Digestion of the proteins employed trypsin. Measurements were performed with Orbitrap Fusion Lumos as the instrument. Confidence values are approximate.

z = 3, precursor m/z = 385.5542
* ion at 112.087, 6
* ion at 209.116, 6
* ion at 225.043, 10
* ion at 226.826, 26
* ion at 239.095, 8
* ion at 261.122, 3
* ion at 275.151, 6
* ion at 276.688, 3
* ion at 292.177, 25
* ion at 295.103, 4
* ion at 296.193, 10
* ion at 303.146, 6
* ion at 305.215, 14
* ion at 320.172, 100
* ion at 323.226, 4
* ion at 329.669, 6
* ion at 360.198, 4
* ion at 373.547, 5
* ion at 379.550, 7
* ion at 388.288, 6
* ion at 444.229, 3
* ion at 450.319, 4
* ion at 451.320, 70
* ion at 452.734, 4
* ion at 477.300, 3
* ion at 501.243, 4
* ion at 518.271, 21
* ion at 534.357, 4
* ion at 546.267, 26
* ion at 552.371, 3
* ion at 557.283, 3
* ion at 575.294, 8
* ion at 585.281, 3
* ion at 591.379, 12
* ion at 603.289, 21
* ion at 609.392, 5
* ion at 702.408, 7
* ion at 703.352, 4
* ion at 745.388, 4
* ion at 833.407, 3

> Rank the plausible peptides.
{"RYPEGTK(tmtpro)": "high"}

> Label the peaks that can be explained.
112.087  immonium R-17
209.116  b3^2+
261.122  int(YP)
276.688  y2^2+
292.177  a2
296.193  y3-18^2+
303.146  b2-17
305.215  cleaved tag
320.172  b2
379.550  parent-18^3+
451.320  y1
518.271  a4
534.357  y2-18
546.267  b4
552.371  y2
575.294  a5
585.281  b5-18
591.379  y3-18
603.289  b5
609.392  y3

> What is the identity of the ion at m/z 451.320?
That peak, m/z 451.320, is y1: the last residue (K), charge 1+.

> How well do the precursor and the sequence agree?
Compared with the calculated m/z (385.5545), the error amounts to -0.7 ppm.

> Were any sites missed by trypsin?
Missed cleavage count: 1; located after R1.